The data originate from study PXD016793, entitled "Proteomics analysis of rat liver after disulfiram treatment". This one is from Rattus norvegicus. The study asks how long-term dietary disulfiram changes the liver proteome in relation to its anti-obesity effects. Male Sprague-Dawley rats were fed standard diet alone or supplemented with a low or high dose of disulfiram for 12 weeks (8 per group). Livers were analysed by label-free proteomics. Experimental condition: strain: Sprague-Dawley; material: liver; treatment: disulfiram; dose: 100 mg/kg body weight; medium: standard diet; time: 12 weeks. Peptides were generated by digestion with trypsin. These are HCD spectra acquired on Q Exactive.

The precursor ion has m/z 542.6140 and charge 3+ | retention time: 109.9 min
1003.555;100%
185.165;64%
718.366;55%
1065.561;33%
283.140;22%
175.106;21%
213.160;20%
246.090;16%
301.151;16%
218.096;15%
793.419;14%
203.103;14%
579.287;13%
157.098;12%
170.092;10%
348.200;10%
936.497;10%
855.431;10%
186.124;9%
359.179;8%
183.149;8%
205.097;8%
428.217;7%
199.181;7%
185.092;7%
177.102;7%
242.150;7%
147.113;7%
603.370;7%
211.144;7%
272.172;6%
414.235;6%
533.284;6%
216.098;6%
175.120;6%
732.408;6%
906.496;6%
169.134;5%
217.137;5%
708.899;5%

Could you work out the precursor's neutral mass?
It is 1624.820 Da, since (m/z − 1.00728) × 3 gives that value.

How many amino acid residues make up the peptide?
Its length is 13 residues.

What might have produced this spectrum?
{"TTNMLPLHPYWPR": "99%"}

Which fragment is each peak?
{"a2": 175.11, "y1": 175.12, "b2-H2O": 185.09, "b2": 203.10, "y2": 272.17, "y6²⁺": 428.22, "y8²⁺": 533.28, "y5": 718.37, "y6": 855.43, "y8": 1065.56}